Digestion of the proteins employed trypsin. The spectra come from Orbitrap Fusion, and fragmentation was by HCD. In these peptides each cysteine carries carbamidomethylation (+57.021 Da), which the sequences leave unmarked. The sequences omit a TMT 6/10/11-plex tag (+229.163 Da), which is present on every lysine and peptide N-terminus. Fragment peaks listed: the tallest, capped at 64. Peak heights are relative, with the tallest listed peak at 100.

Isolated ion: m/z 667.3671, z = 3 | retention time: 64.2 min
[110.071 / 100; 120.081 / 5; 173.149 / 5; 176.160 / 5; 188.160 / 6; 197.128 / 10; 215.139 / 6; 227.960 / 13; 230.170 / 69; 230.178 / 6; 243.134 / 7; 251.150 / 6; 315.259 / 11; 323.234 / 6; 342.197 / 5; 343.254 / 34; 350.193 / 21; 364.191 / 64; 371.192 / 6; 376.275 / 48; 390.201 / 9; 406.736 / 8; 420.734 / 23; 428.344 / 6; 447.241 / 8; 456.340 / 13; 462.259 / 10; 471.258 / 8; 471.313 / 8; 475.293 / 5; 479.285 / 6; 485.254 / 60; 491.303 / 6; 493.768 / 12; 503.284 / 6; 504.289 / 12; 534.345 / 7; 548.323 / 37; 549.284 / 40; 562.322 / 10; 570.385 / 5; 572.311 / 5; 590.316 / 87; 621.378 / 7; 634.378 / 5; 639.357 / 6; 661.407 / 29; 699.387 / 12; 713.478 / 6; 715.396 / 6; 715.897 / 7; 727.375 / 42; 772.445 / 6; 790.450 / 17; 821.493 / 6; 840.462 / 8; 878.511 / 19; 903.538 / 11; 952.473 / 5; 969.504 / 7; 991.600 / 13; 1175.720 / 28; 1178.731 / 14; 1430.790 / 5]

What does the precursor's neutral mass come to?
Using (m/z − 1.00728) × 3, the mass is 1999.079 Da.

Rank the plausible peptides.
- MTQHLEQLELGDK, probability 0.99

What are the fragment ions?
{"y(1)": 376.275, "y(2)": 491.303, "y(3)": 548.323, "y(4)": 661.407, "y(5)": 790.450, "y(6)": 903.538, "b(2)": 462.259, "b(3)": 590.316, "b(4)": 727.375, "b(4)²⁺": 364.191, "b(5)": 840.462, "b(5)²⁺": 420.734, "b(6)": 969.504, "b(6)²⁺": 485.254, "b(7)²⁺": 549.284, "y(5)-H2O": 772.445, "b(3)-H2O": 572.311, "b(6)-NH3": 952.473, "a(3)": 562.322, "internal-LE-CO": 215.139, "internal-LE": 243.134, "internal-HL": 251.150, "internal-LEQ": 371.192, "imm. H": 110.071, "whole tag": 230.170}

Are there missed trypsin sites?
Missed cleavages: none.

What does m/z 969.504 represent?
The signal at m/z 969.504 corresponds to b(6), namely the first 6 residues (MTQHLE), charge 1+.

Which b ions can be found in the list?
b2, b3, b4, b5, b6 and b7.